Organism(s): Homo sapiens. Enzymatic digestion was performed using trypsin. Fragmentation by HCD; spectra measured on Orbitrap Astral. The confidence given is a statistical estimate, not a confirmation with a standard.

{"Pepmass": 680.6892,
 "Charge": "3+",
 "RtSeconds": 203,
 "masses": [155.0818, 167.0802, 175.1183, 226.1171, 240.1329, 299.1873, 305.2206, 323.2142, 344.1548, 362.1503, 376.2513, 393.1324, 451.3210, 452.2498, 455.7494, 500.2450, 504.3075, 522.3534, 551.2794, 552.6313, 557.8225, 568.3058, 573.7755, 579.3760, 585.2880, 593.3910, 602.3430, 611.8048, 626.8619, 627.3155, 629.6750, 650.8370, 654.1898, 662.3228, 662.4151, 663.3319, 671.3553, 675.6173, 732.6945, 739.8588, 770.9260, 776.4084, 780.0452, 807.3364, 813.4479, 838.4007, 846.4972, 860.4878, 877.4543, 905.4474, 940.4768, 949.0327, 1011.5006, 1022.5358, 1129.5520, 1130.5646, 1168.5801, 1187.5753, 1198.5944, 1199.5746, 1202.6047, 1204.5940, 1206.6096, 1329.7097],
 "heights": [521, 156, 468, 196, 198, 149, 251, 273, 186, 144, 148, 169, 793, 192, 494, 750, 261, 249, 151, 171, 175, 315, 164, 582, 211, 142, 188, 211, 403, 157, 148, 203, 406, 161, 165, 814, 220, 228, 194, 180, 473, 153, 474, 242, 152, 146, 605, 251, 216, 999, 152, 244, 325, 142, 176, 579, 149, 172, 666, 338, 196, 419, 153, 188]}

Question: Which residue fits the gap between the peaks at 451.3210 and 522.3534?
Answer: The residue mass of alanine (A) is 71.0371, which matches the gap of 71.0324.

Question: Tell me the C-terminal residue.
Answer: Lysine [K].

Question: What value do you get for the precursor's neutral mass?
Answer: Take the m/z, subtract 1.00728, multiply what remains by 3, and you get 2039.046 Da.

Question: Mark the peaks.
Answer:
451.3210,y1 +K[+304.2071]
522.3534,y2 +A
579.3760,y3 +G
813.4479,y5 +SM[+15.9949]
455.7494,y6(2+) +P
568.3058,y9(2+) +PGA
663.3319,b3 +[+304.2071]-DQD
776.4084,b4 +L
905.4474,b5 +E
1130.5646,b8 +PGA
662.4151,y4-CH4SO
846.4972,y6-CH4SO
877.4543,a5
226.1171,int PGA

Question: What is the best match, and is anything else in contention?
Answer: [+304.2071]-DQDLEPGAPSM[+15.9949]GAK[+304.2071] [0.99]